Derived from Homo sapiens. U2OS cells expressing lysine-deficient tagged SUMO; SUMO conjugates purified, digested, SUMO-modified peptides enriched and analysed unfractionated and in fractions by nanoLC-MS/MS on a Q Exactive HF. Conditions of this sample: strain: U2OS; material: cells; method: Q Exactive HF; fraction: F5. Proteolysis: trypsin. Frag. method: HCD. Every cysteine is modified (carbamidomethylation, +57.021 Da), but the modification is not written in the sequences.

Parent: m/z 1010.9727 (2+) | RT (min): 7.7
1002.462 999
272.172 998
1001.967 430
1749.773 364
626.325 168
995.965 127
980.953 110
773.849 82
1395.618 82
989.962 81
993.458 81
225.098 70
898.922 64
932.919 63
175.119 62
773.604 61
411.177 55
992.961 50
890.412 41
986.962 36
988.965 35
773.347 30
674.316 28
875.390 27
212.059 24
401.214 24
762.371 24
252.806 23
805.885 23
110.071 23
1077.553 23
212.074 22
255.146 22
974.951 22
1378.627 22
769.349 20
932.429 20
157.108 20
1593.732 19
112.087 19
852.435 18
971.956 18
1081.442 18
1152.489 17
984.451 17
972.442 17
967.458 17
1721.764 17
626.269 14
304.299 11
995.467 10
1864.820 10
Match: SHWSQGSSSHASRPQEPR - 99%
Elemental formula: C83H125N31O29; Calculated monoisotopic mass: 2019.9259 Da; Matched intensity: 78%; Precursor neutral mass: 2019.931 Da
Ions assigned: {"175.12": "y1", "272.17": "y2", "401.21": "y3", "626.33": "y5", "1077.55": "y9", "762.37": "y14++", "805.89": "y15++", "898.92": "y16++", "967.46": "y17++", "225.10": "b2", "411.18": "b3", "626.27": "b5", "1081.44": "b10", "1152.49": "b11", "1395.62": "b13", "1749.77": "b16", "875.39": "b16++", "157.11": "y1-H2O", "255.15": "y2-NH3", "852.44": "y7-NH3", "1593.73": "y15-NH3", "890.41": "y16-NH3++", "1721.76": "a16", "1001.97": "precursor-H2O++", "1002.46": "precursor-NH3++", "110.07": "imm(H)", "112.09": "imm(R-NH3)"}